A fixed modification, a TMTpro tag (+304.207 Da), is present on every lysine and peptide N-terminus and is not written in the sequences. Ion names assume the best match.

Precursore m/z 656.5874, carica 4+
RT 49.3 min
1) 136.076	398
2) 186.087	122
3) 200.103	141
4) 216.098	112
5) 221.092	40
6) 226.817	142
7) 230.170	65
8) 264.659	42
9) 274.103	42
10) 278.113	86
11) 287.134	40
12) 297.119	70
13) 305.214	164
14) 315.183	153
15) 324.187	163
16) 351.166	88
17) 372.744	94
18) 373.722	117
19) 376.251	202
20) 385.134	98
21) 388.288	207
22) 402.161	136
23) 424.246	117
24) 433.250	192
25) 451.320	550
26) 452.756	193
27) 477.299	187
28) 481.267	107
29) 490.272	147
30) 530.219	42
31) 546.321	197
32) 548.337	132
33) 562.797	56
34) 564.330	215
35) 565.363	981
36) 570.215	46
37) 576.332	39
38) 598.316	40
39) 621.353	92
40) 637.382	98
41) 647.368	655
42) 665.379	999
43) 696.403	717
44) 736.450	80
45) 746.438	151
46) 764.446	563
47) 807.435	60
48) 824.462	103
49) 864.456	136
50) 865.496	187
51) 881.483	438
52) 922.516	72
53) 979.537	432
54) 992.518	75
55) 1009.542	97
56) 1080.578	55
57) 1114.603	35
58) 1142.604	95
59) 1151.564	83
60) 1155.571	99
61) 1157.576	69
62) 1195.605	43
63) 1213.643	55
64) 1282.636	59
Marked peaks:
y1 +K 451.320
y2 +N 565.363
y3 +M 696.403
y4 +Q 824.462
y5 +G 881.483
y6 +Q 1009.542
y7 +A 1080.578
y8 +D 1195.605
y9 +S 1282.636
b1 +A 376.251
b2 +T 477.299
b3 +S 564.330
b4 +T 665.379
b5 +V 764.446
b6 +T 865.496
b7 +G 922.516
b8 +G 979.537
b9 +Y 1142.604
b10 +A 1213.643
y2-NH3 548.337
y4-NH3 807.435
y5-NH3 864.456
y6-NH3 992.518
b3-H2O 546.321
b4-H2O 647.368
b5-H2O 746.438
a4 637.382
a5 736.450
a9 1114.603
QG internal 186.087
AQ internal 200.103
QS internal 216.098
GY internal 221.092
SDA internal 274.103
GGY internal 278.113
AQS internal 287.134
AQSD internal 402.161
immonium Y 136.076
whole tag 305.214
Ranked matches: {"ATSTVTGGYAQSDAQGQMNK": "confident, 99%"}
Formula: C97[13C]14H181N27[15N]4O39S; Monoisotopic mass: 2622.3205 Da; Backbone bonds with an ion: 19 of 19; Cleavage: one end was not made by the enzyme; Stretches of unproven order: none

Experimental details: Protease used: trypsin. Mass spectrometer used: Orbitrap Fusion Lumos.